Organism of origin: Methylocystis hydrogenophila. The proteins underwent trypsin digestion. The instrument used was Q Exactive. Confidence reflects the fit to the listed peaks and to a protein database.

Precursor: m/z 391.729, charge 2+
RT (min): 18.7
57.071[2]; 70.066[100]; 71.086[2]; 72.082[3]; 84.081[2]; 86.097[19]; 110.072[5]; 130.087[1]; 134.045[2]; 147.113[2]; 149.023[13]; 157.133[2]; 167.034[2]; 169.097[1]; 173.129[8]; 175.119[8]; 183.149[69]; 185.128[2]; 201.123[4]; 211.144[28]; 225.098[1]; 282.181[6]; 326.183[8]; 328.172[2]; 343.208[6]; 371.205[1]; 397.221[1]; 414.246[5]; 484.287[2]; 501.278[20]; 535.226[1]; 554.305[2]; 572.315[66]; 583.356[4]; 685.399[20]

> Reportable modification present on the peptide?
Nope.

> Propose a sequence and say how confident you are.
PLASAPAR (prob. 99%)

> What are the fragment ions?
70.066 = imm. P, 86.097 = imm. L/I, 157.133 = int(LA-CO), 169.097 = int(AP), 175.119 = y_1, 183.149 = a_2, 185.128 = int(LA), 211.144 = b_2, 282.181 = b_3, 326.183 = y_3-NH3, 343.208 = y_3, 397.221 = y_4-NH3, 414.246 = y_4, 501.278 = y_5, 554.305 = y_6-H2O, 572.315 = y_6, 685.399 = y_7

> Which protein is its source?
Serine hydrolase (F7D13_00315, A0ABX6ECN0, Methylocystis rosea), residues 417 to 424.

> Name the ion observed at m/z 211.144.
The signal at m/z 211.144 is annotated b_2: the first 2 residues (PL), charge 1+.

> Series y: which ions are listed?
y1, y3, y4, y5, y6 and y7.

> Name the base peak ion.
m/z 70.066: imm. P, the immonium ion of proline.